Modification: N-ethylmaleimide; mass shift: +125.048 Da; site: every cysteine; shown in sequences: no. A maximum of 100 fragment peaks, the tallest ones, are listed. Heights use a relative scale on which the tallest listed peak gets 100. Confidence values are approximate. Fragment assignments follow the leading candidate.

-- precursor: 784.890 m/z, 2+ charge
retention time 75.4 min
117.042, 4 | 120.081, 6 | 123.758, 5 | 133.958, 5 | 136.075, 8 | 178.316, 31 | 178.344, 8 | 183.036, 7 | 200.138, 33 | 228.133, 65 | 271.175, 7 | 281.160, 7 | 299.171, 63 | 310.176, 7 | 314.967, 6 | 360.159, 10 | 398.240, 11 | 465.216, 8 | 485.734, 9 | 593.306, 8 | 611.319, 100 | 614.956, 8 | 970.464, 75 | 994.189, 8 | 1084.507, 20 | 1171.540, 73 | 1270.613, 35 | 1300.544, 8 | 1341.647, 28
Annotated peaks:
| m/z | ion |
|---|---|
| 310.176 | y2 |
| 611.319 | y5 |
| 970.464 | y8 |
| 485.734 | y8(2+) |
| 1084.507 | y9 |
| 1171.540 | y10 |
| 1270.613 | y11 |
| 1341.647 | y12 |
| 228.133 | b2 |
| 299.171 | b3 |
| 398.240 | b4 |
| 281.160 | b3-H2O |
| 200.138 | a2 |
| 271.175 | a3 |
| 465.216 | PGFY internal |
| 120.081 | imm F |
| 136.075 | imm Y |
Proposed peptide: NLAVSNPFDPGFYK
Estimated probability: 99%
Monoisotopic mass: 1567.7671 Da
Matched intensity: 84%
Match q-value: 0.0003
Observed mass: 1567.765 Da
Order taken from the database: N1-L2, P7-D9, P10-F12, Y13-K14

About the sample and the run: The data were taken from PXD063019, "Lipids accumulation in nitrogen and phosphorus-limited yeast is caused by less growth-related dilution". Species listed for the study: Yarrowia lipolytica and Rhodotorula toruloides. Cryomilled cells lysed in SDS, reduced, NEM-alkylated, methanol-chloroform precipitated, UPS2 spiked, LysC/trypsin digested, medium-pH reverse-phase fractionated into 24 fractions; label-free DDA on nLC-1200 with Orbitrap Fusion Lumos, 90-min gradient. Conditions of this sample: strain: IFO0880; material: cells; method: label-free data-dependent acquisition, Orbitrap Fusion Lumos. Digestion enzyme: trypsin. Ions fragmented via HCD.